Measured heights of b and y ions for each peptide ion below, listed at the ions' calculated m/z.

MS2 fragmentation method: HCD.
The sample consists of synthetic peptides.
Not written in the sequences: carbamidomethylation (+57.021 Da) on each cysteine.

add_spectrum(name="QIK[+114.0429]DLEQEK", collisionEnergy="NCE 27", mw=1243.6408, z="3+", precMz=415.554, ions=[
    (147.113, 350, "y1"),
    (276.155, 220, "y2"),
    (300.161, 70, "b4^2"),
    (404.214, 480, "y3"),
    (502.256, 220, "y7^2"),
    (533.257, 1000, "y4"),
    (646.341, 310, "y5"),
    (761.368, 320, "y6")
])

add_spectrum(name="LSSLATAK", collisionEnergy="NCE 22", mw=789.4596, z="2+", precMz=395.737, ions=[
    (147.113, 20, "y1"),
    (201.123, 380, "b2"),
    (218.150, 20, "y2"),
    (295.679, 20, "y6^2"),
    (319.198, 40, "y3"),
    (390.235, 130, "y4"),
    (503.319, 90, "y5"),
    (590.351, 1000, "y6"),
    (677.383, 920, "y7")
])

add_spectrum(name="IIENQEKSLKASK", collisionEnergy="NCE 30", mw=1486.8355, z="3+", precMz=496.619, ions=[
    (147.113, 60, "y1"),
    (227.175, 150, "b2"),
    (234.145, 80, "y2"),
    (305.182, 120, "y3"),
    (356.218, 10, "b3"),
    (433.277, 60, "y4"),
    (546.361, 30, "y5"),
    (566.820, 120, "y10^2"),
    (631.341, 1000, "y11^2"),
    (633.393, 100, "y6"),
    (687.883, 620, "y12^2"),
    (1132.632, 20, "y10")
])

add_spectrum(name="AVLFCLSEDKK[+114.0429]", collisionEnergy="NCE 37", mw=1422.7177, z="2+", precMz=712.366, ions=[
    (171.113, 1000, "b2"),
    (261.156, 550, "y1"),
    (284.197, 540, "b3"),
    (389.251, 720, "y2"),
    (431.265, 60, "b4"),
    (497.237, 40, "y7^2"),
    (504.278, 490, "y3"),
    (591.296, 30, "b5"),
    (633.320, 190, "y4"),
    (720.352, 850, "y5"),
    (833.436, 440, "y6"),
    (993.467, 590, "y7"),
    (1140.535, 350, "y8"),
    (1253.620, 100, "y9")
])

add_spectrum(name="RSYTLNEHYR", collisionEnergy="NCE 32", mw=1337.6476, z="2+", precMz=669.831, ions=[
    (175.119, 1000, "y1"),
    (244.140, 95, "b2"),
    (338.182, 190, "y2"),
    (475.241, 714, "y3"),
    (501.244, 524, "b8^2"),
    (508.251, 48, "b4"),
    (582.775, 238, "b9^2"),
    (591.781, 95, "y9^2"),
    (604.284, 95, "y4"),
    (621.336, 95, "b5"),
    (718.327, 143, "y5"),
    (735.378, 143, "b6"),
    (831.411, 190, "y6"),
    (864.421, 857, "b7"),
    (932.458, 190, "y7"),
    (1001.480, 333, "b8"),
    (1095.522, 238, "y8"),
    (1164.543, 333, "b9"),
    (1182.554, 619, "y9")
])

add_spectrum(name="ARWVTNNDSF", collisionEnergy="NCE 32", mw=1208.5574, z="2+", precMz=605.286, ions=[
    (166.086, 710, "y1"),
    (228.146, 170, "b2"),
    (253.118, 410, "y2"),
    (307.674, 20, "b5^2"),
    (414.225, 150, "b3"),
    (421.717, 60, "b7^2"),
    (479.230, 90, "b8^2"),
    (513.293, 730, "b4"),
    (522.747, 30, "b9^2"),
    (614.341, 350, "b5"),
    (697.279, 20, "y6"),
    (728.384, 430, "b6"),
    (842.427, 290, "b7"),
    (957.454, 1000, "b8"),
    (982.427, 10, "y8"),
    (1044.486, 340, "b9")
])

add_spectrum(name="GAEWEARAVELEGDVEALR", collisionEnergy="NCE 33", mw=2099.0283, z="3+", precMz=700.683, ions=[
    (129.066, 160, "b2"),
    (175.119, 260, "y1"),
    (258.108, 110, "b3"),
    (288.203, 50, "y2"),
    (359.240, 180, "y3"),
    (436.206, 60, "b8^2"),
    (488.283, 250, "y4"),
    (550.262, 30, "b10^2"),
    (587.351, 360, "y5"),
    (615.322, 20, "y11^2"),
    (702.378, 210, "y6"),
    (728.891, 70, "y13^2"),
    (759.400, 1000, "y7"),
    (764.410, 260, "y14^2"),
    (800.369, 100, "b7"),
    (828.931, 340, "y15^2"),
    (871.406, 180, "b8"),
    (888.442, 460, "y8"),
    (921.971, 440, "y16^2"),
    (970.474, 170, "b9"),
    (986.492, 100, "y17^2"),
    (1001.526, 220, "y9"),
    (1099.517, 430, "b10"),
    (1130.569, 150, "y10"),
    (1212.601, 80, "b11")
])

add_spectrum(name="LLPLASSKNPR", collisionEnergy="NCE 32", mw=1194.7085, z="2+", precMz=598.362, ions=[
    (175.119, 50, "y1"),
    (227.175, 50, "b2"),
    (272.172, 20, "y2"),
    (324.228, 20, "b3"),
    (380.209, 60, "y7^2"),
    (386.215, 30, "y3"),
    (436.751, 60, "y8^2"),
    (485.277, 1000, "y9^2"),
    (514.310, 30, "y4"),
    (541.819, 40, "y10^2"),
    (601.342, 40, "y5"),
    (688.374, 120, "y6"),
    (759.411, 230, "y7"),
    (872.495, 60, "y8"),
    (969.548, 210, "y9")
])

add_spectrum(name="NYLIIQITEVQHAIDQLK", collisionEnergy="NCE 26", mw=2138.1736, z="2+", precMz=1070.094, ions=[
    (278.114, 500, "b2"),
    (388.255, 250, "y3"),
    (391.198, 1000, "b3"),
    (503.282, 250, "y4"),
    (504.282, 1000, "b4"),
    (617.366, 500, "b5"),
    (745.424, 250, "b6"),
    (818.457, 500, "y14^2"),
    (858.508, 250, "b7"),
    (874.999, 500, "y15^2"),
    (931.541, 500, "y16^2"),
    (952.521, 250, "y8"),
    (1051.589, 250, "y9"),
    (1281.680, 1000, "y11"),
    (1394.764, 250, "y12"),
    (1522.822, 250, "y13")
])

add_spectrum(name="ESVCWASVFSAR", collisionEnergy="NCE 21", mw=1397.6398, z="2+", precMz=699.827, ions=[
    (217.082, 60, "b2"),
    (246.156, 80, "y2"),
    (316.150, 100, "b3"),
    (333.188, 290, "y3"),
    (476.181, 180, "b4"),
    (480.257, 520, "y4"),
    (542.256, 430, "y9^2"),
    (579.325, 210, "y5"),
    (591.790, 320, "y10^2"),
    (635.306, 40, "y11^2"),
    (662.260, 100, "b5"),
    (666.357, 810, "y6"),
    (733.297, 100, "b6"),
    (737.394, 1000, "y7"),
    (820.329, 30, "b7"),
    (919.398, 40, "b8"),
    (923.473, 730, "y8"),
    (1066.466, 40, "b9"),
    (1083.504, 510, "y9"),
    (1182.572, 50, "y10")
])

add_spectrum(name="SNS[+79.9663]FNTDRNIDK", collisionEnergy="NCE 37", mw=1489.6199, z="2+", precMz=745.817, ions=[
    (147.113, 780, "y1"),
    (202.082, 570, "b2"),
    (262.140, 1000, "y2"),
    (369.081, 60, "b3"),
    (375.224, 110, "y3"),
    (488.246, 70, "y8^2"),
    (489.267, 110, "y4"),
    (561.781, 120, "y9^2"),
    (645.368, 440, "y5"),
    (760.395, 280, "y6"),
    (861.442, 670, "y7"),
    (975.485, 890, "y8"),
    (1122.554, 520, "y9"),
    (1229.495, 70, "b10")
])

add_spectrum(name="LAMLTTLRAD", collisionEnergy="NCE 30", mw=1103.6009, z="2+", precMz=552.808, ions=[
    (185.128, 440, "b2"),
    (205.082, 20, "y2"),
    (316.169, 330, "b3"),
    (338.685, 20, "y6^2"),
    (361.183, 70, "y3"),
    (429.253, 30, "b4"),
    (460.747, 40, "y8^2"),
    (474.267, 100, "y4"),
    (530.301, 20, "b5"),
    (575.315, 280, "y5"),
    (676.362, 1000, "y6"),
    (789.446, 500, "y7"),
    (900.534, 10, "b8"),
    (920.487, 430, "y8"),
    (991.524, 180, "y9")
])

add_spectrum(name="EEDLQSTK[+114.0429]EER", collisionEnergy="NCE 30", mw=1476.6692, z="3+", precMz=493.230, ions=[
    (175.119, 250, "y1"),
    (259.092, 70, "b2"),
    (304.162, 520, "y2"),
    (338.175, 500, "y4^2"),
    (374.119, 70, "b3"),
    (388.698, 580, "y5^2"),
    (432.215, 890, "y6^2"),
    (433.204, 1000, "y3"),
    (496.244, 270, "y7^2"),
    (552.786, 170, "y8^2"),
    (610.299, 160, "y9^2"),
    (674.821, 20, "y10^2"),
    (675.342, 560, "y4"),
    (776.390, 270, "y5"),
    (863.422, 670, "y6"),
    (991.480, 150, "y7")
])

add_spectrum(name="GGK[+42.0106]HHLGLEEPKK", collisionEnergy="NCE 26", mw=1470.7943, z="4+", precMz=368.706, ions=[
    (115.050, 90, "b2"),
    (147.113, 210, "y1"),
    (186.634, 1000, "y3^2"),
    (275.208, 160, "y2"),
    (280.140, 140, "b5^2"),
    (285.156, 110, "b3"),
    (336.682, 100, "b6^2"),
    (365.193, 300, "b7^2"),
    (372.219, 40, "y6^2"),
    (372.261, 480, "y3"),
    (396.556, 190, "y10^3"),
    (400.729, 180, "y7^2"),
    (421.735, 570, "b8^2"),
    (453.258, 150, "y11^3"),
    (457.271, 30, "y8^2"),
    (472.265, 350, "y12^3"),
    (486.257, 810, "b9^2"),
    (501.303, 80, "y4"),
    (525.801, 30, "y9^2"),
    (550.778, 310, "b10^2"),
    (559.274, 160, "b5"),
    (594.330, 70, "y10^2"),
    (630.346, 190, "y5"),
    (672.358, 100, "b6"),
    (729.379, 140, "b7"),
    (743.430, 30, "y6"),
    (800.451, 110, "y7"),
    (842.463, 80, "b8"),
    (971.506, 20, "b9")
])